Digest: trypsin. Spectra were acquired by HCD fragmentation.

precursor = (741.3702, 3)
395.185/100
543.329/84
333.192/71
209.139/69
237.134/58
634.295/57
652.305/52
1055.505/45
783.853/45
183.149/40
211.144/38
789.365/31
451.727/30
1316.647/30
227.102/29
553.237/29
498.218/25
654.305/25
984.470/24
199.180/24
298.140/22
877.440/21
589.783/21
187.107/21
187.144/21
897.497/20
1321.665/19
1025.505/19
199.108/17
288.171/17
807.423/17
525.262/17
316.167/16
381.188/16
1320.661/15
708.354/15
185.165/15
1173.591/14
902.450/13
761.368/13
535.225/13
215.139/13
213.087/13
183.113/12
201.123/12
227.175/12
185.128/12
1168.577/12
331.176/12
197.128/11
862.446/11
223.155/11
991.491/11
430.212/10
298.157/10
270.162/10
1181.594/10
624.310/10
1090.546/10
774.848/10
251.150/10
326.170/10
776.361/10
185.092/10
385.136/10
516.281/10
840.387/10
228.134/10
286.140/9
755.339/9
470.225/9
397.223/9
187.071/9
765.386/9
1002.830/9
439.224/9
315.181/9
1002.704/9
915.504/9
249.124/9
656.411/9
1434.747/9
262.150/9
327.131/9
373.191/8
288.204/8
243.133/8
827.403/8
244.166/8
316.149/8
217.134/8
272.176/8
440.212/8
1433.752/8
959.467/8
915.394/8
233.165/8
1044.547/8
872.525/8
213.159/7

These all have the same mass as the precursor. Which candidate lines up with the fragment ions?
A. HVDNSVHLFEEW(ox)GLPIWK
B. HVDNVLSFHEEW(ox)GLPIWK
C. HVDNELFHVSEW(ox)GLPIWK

A
Matched b and y ions per candidate: 21 for A, 14 for B and 11 for C.

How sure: strong, 90%
Assigned peaks: internal-LP-CO = 183.149; internal-SV = 187.107; a2 = 209.139; internal-LP = 211.144; internal-HL-CO = 223.155; b2 = 237.134; internal-HL = 251.150; y2-H2O = 315.181; y2-NH3 = 316.167; y2 = 333.192; b7 2+ = 395.185; internal-PIW = 397.223; b8 2+ = 451.727; b9 2+ = 525.262; b5-H2O = 535.225; y4 = 543.329; b5 = 553.237; b10 2+ = 589.783; a6 = 624.310; b6-H2O = 634.295; b6 = 652.305; b11 2+ = 654.305; y5 = 656.411; b12 2+ = 755.339; a7 = 761.368; b13-H2O 2+ = 774.848; b13 2+ = 783.853; b7 = 789.365; b14 2+ = 840.387; b8 = 902.450; y7 = 915.504; y8 = 1044.547; y9 = 1173.591; y10 = 1320.661; y10 iso1 = 1321.665; y11 = 1433.752; y11 iso1 = 1434.747